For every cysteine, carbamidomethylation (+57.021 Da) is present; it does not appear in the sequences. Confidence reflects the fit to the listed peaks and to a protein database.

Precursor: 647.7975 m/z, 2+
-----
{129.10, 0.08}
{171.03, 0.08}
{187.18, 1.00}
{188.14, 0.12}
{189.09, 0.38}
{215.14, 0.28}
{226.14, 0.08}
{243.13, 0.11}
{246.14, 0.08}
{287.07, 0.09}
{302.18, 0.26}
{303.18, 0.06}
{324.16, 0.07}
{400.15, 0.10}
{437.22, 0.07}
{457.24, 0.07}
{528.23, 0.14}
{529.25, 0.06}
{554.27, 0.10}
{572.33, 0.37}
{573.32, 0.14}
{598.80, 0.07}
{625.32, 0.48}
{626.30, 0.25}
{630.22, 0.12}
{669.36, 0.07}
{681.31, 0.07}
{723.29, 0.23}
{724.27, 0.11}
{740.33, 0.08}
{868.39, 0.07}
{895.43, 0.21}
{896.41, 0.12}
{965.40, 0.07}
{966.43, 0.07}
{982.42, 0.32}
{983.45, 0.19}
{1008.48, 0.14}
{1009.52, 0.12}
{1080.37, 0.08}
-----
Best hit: TLNKDPPEIST[Phospho], probability 0.80; else TLNKDPPEIS[Phospho]T, probability 0.15
Protein match: Protein REVEILLE 6 (RVE6, Q8H0W3)
Location: 321-331
Protein's organism: Arabidopsis thaliana
Observed mass: 1293.580 Da
Fragment assignments for the leading candidate:
m/z 187.18: a2
m/z 189.09: y2-H3PO4
m/z 215.14: b2
m/z 287.07: y2
m/z 302.18: y3-H3PO4
m/z 400.15: y3
m/z 457.24: b4
m/z 528.23: y5-H3PO4
m/z 554.27: b5-H2O
m/z 572.33: b5
m/z 573.32: b5 M+1
m/z 625.32: y6-H3PO4
m/z 669.36: b6
m/z 723.29: y6
m/z 724.27: y6 M+1
m/z 740.33: y7-H3PO4
m/z 868.39: y8-H3PO4
m/z 895.43: b8
m/z 896.41: b8 M+1
m/z 966.43: y8
m/z 982.42: y9-H3PO4
m/z 983.45: y9-H3PO4 M+1
m/z 1008.48: b9
m/z 1009.52: b9 M+1
m/z 1080.37: y9

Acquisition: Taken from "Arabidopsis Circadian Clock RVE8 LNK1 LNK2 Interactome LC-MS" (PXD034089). The sample originates from Arabidopsis thaliana. Sample details: material: seedlings; medium: half-strength Murashige and Skoog agar with 1% sucrose; setting: 12 h light:12 h dark, 22 °C. Acquisition instrument: Orbitrap Fusion Lumos. Low-resolution MS/MS; allow 0.5 m/z on fragment masses.